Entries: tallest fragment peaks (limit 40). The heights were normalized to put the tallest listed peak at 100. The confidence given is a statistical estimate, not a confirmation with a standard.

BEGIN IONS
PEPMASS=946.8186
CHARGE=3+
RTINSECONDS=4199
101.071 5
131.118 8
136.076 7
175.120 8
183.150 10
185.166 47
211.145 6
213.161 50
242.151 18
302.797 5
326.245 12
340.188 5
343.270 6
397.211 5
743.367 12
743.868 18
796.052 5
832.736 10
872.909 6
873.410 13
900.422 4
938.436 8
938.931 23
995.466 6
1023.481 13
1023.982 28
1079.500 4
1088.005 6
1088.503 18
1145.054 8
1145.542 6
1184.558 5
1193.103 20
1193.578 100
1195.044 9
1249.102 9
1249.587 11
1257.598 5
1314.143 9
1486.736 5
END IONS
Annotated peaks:
- imm(Q), 101.071
- imm(Y), 136.076
- y1, 175.120
- a2, 185.166
- b2, 213.161
- b3, 326.245
- PLE internal, 340.188
- PLEG internal, 397.211
- y12++, 743.367
- y12++ 13C, 743.868
- y15++, 872.909
- y16++, 938.436
- y18++, 1023.481
- y18++ 13C, 1023.982
- y19-NH3++, 1079.500
- y19++, 1088.005
- y21-NH3++, 1184.558
Leading candidate: VILQPLEGIMGSDYINANYVD[-18.0106]GYRR 30% / anything else 70%

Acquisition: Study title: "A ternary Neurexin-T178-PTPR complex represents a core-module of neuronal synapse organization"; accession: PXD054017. Species in the dataset: Mus musculus and Rattus norvegicus. Enzymatic digestion was performed using trypsin. Fragmentation mode: HCD.